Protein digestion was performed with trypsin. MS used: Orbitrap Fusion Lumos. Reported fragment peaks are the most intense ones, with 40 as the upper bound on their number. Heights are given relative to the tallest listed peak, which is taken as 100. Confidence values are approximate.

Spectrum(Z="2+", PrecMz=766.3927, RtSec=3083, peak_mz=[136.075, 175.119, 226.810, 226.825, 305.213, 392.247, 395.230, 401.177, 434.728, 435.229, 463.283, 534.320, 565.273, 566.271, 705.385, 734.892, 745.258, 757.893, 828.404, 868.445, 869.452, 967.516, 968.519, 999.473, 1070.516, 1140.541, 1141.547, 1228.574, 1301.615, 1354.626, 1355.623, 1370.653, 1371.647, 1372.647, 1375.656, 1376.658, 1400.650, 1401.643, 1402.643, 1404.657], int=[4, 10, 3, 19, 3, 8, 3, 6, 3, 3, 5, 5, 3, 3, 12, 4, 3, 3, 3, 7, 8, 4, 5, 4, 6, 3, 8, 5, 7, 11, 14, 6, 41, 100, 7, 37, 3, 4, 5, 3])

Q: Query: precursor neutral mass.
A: That works out to 1530.771 Da: (m/z − 1.00728) × 2.

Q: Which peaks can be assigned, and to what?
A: 175.12: y1+, 565.27: y4+, 1140.54: y10+, 392.25: b1+, 463.28: b2+, 534.32: b3+, 705.39: b5+, 868.45: b6+, 967.52: b7+, 401.18: y3-NH3+, 136.08: Imm-Y, 305.21: whole tag, 869.45: b6+ 13C

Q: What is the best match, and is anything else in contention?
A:
1. [TMTpro]-SAAGNYVFNER: 99%

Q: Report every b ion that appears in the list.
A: b1, b2, b3, b5, b6 and b7.

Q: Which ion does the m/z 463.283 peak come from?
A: m/z 463.283 = b2+; the first 2 residues (SA), charge 1+.

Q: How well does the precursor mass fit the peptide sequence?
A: Error in ppm: -2.8 (calculated m/z 766.3948).